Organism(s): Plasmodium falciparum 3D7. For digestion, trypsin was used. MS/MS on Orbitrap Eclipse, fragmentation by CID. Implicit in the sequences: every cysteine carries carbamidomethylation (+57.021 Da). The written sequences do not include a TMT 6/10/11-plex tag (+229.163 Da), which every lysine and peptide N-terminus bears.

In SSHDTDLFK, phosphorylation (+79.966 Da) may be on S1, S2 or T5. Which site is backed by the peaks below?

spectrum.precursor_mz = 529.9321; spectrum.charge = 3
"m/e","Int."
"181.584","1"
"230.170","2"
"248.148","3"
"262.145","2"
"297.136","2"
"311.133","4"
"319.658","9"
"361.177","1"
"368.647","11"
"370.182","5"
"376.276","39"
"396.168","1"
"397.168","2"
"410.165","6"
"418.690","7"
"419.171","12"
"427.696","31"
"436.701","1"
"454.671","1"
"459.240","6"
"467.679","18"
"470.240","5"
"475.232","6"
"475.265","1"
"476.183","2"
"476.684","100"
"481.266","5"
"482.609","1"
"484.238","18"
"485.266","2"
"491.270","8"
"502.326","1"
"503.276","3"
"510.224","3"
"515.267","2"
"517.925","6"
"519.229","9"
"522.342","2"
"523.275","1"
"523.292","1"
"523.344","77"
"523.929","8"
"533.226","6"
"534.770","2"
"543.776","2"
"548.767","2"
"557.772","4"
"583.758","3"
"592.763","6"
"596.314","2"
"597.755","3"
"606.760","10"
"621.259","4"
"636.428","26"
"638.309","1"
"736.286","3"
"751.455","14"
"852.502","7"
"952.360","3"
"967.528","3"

b1 at 397.168 and y8++ at 596.314 can be matched with the modification on S1, but not with it on S2. Modification at S1 explains b3++ at 311.133, b4++ at 368.647 and y5 at 852.502; modification at T5 does not. S(ph)SHDTDLFK, modified at S1.

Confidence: very high, 98%
Ions assigned:
  230.170 whole tag
  262.145 b3-H3PO4++
  311.133 b3++
  319.658 b4-H3PO4++
  368.647 b4++
  370.182 b5-H3PO4++
  376.276 y1
  397.168 b1
  410.165 b5-H2O++
  419.171 b5++
  427.696 b6-H3PO4++
  467.679 b6-H2O++
  475.265 y6-H2O++
  476.684 b6++
  484.238 b7-H3PO4++
  523.344 y2
  523.929 parent-H2O+++
  533.226 b7++
  557.772 b8-H3PO4++
  596.314 y8++
  597.755 b8-H2O++
  606.760 b8++
  621.259 b3
  636.428 y3
  638.309 b4-H3PO4
  736.286 b4
  751.455 y4
  852.502 y5
  952.360 b6
  967.528 y6